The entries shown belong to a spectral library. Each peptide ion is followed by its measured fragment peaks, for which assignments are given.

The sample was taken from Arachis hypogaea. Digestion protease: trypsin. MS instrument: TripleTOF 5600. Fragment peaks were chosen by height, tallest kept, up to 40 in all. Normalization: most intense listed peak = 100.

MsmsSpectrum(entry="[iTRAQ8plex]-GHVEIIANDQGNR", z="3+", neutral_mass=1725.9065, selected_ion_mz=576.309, ms2={1000.5161: (25, "y9+"), 887.4369: (51, "y8+"), 847.4063: 22, 840.4906: (18, "b5+"), 839.4734: 18, 776.3630: 21, 774.3643: (30, "y7+"), 727.4125: 21, 727.4039: (64, "b4+"), 598.3474: 37, 518.3110: 18, 499.2890: (91, "b2+"), 474.2390: (20, "y4+"), 471.2890: (19, "a2+"), 451.3305: 35, 451.3121: 37, 404.2779: 16, 376.2471: 35, 374.2365: 16, 362.2394: (76, "b1+"), 362.2204: 21, 323.2141: 29, 305.2125: (73, "intact tag"), 304.2209: 18, 250.1486: (54, "b2++"), 236.1511: 23, 221.1930: 25, 219.1907: 73, 203.1799: 25, 201.1813: 100, 175.1182: (45, "y1+"), 165.1156: 18, 161.1125: 19, 160.0877: 21, 159.1029: 23, 147.1081: 23, 145.1071: 35, 143.0999: 23, 136.0736: 23, 110.0720: (63, "Imm-H")})
Assignment confidence: confident, 99%

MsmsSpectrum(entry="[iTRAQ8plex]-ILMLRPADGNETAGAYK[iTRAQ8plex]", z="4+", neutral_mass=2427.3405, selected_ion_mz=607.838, ms2={1744.9316: 8, 1598.8494: (11, "b12-NH3+"), 1514.8298: (35, "b11+"), 1487.8154: 9, 1385.7942: (46, "b10+"), 1385.7323: 9, 1271.7418: (17, "b9+"), 1214.7263: (22, "b8+"), 931.5983: (11, "b5+"), 910.5416: 9, 872.4786: (13, "b14++"), 813.4877: (13, "y5+"), 808.4464: (8, "b12++"), 799.4411: (9, "b12-H2O++"), 776.4005: 23, 743.9203: 10, 742.4506: (20, "y4+"), 742.4231: 13, 693.9150: 8, 614.4036: 14, 614.3788: (47, "y2+"), 533.3254: 10, 531.3774: (27, "b2+"), 451.3148: (100, "y1+"), 418.2959: (75, "b1+"), 390.3031: (11, "a1+"), 305.2114: (32, "intact tag"), 223.2008: 8, 221.1958: 13, 219.1934: 40, 205.1908: 10, 203.1842: 19, 201.1836: 59, 147.1103: 13, 145.1078: 16, 145.0981: 14, 143.1021: 20, 141.0992: 14, 136.0757: (89, "Imm-Y"), 102.0545: (8, "Imm-E")})
Assignment confidence: confident, 99%

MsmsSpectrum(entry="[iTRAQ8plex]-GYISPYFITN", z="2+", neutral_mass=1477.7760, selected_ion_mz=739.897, ms2={1478.8711: 38, 1477.8881: 23, 1245.7211: 26, 1245.6572: (27, "b8+"), 1133.6272: 50, 1132.6302: 24, 1132.6000: (49, "b7+"), 1132.5724: 43, 986.5482: (57, "b6+ isotope"), 985.5657: 24, 985.5428: (56, "b6+"), 985.5049: 97, 957.5386: (33, "a6+"), 725.4224: (52, "b4+"), 725.4023: 70, 707.4210: 25, 707.3935: (60, "b4-H2O+"), 690.4380: 24, 638.4078: 25, 638.3781: (65, "b3+"), 525.2937: (94, "b2+"), 517.3643: 31, 497.3068: (34, "a2+"), 451.3218: 76, 404.2800: 72, 362.2326: (41, "b1+"), 354.2054: 27, 305.2104: (49, "intact tag"), 259.0938: 43, 255.0873: 26, 234.1111: (100, "y2+"), 233.1301: 32, 219.1928: 63, 217.0838: (48, "y2-NH3+"), 201.1841: 54, 191.1099: 44, 147.1090: 28, 141.0987: 27, 136.0760: (61, "Imm-Y"), 133.0615: (47, "y1+")})
Assignment confidence: confident, 99%